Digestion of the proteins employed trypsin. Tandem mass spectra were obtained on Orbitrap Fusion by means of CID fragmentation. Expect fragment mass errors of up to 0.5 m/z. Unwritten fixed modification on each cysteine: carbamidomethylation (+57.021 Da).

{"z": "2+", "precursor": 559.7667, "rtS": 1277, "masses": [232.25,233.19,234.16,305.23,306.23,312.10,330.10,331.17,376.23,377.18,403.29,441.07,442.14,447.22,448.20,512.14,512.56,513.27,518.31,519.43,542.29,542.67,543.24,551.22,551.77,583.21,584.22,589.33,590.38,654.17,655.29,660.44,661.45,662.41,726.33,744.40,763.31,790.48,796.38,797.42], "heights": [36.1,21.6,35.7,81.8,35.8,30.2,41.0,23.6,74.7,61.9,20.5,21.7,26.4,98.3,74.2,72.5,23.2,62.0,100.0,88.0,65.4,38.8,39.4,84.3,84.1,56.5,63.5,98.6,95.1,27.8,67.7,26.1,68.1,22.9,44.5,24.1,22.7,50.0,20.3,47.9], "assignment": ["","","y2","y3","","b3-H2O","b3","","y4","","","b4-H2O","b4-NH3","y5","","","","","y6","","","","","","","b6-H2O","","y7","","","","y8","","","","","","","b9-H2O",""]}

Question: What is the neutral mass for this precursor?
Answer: 1117.519 Da, found by subtracting 1.00728 from the m/z and multiplying the difference by 2.

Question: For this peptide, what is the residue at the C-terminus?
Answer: K = lysine.

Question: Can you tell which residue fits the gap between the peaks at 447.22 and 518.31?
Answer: The spacing comes out at 71.09. That corresponds to alanine (A), residue mass 71.04.

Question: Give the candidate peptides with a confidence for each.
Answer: EAEEAAAAAASK [99%]

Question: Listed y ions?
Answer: y2, y3, y4, y5, y6, y7 and y8.

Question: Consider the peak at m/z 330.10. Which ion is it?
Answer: At m/z 330.10: b3, corresponding to the first 3 residues (EAE), charge 1+.

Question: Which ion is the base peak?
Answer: At m/z 518.31: y6, corresponding to the last 6 residues (AAAASK), charge 1+.